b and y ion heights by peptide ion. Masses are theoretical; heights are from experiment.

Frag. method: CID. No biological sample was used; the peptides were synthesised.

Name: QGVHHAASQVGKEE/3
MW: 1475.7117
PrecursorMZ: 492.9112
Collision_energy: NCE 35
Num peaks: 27
148.060 61 y1
186.087 61 b2
277.103 30 y2
281.148 61 y5²⁺
351.178 212 b7²⁺
388.693 151 y7²⁺
394.694 151 b8²⁺
405.198 91 y3
422.215 182 b4
424.211 61 y8²⁺
458.723 484 b9²⁺
459.730 121 y9²⁺
462.219 999 y4
508.257 363 b10²⁺
528.259 151 y10²⁺
536.768 61 b11²⁺
559.274 61 b5
561.288 484 y5
596.789 212 y11²⁺
600.815 121 b12²⁺
646.323 151 y12²⁺
665.337 212 b13²⁺
674.834 61 y13²⁺
689.346 61 y6
701.348 121 b7
776.378 212 y7
847.416 61 y8

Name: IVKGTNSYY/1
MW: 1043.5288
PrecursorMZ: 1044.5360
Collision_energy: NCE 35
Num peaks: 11
341.255 20 b3
398.276 30 b4
499.324 60 b5
546.219 10 y4
613.367 160 b6
647.267 20 y5
700.399 130 b7
704.289 40 y6
832.384 999 y7
863.462 649 b8
931.452 70 y8

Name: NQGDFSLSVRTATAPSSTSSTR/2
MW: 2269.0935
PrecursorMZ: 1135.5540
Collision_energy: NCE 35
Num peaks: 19
711.371 20 y14²⁺
754.887 20 y15²⁺
762.342 20 b7
811.429 20 y16²⁺
822.395 120 y8
854.945 20 y17²⁺
860.418 20 b17²⁺
893.432 60 y9
928.479 999 y18²⁺
985.993 20 y19²⁺
994.480 40 y10
1014.503 30 y20²⁺
1065.517 40 y11
1078.533 20 y21²⁺
1104.543 90 b10
1166.565 60 y12
1377.676 20 b13
1421.734 20 y14
1448.713 60 b14

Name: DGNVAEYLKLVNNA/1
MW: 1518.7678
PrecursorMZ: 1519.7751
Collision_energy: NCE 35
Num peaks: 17
530.293 20 y5
586.247 30 b6
658.388 160 y6
749.310 110 b7
771.472 100 y7
862.394 320 b8
934.536 130 y8
990.489 110 b9
1063.578 50 y9
1103.573 979 b10
1134.615 70 y10
1202.642 999 b11
1233.684 20 y11
1316.684 290 b12
1347.727 20 y12
1404.748 500 y13
1430.727 220 b13

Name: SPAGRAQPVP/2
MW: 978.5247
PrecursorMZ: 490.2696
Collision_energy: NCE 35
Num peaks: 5
312.192 40 y3
383.204 30 b8²⁺
432.738 999 b9²⁺
668.347 70 b7
864.469 200 b9

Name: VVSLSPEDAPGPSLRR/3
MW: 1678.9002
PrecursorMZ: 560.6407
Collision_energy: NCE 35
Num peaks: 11
199.144 50 b2
286.176 10 b3
427.254 40 y8²⁺
486.292 30 b5
531.336 30 y4
549.289 30 y10²⁺
597.815 110 y11²⁺
641.331 110 y12²⁺
697.873 60 y13²⁺
741.389 999 y14²⁺
790.923 20 y15²⁺

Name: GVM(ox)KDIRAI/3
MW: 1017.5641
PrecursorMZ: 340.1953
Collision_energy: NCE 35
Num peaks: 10
157.097 80 b2
274.131 20 b5²⁺
330.673 10 b6²⁺
358.227 20 y6²⁺
359.240 60 y3
408.723 20 b7²⁺
432.228 999 b4
444.242 20 b8²⁺
472.324 30 y4
587.351 10 y5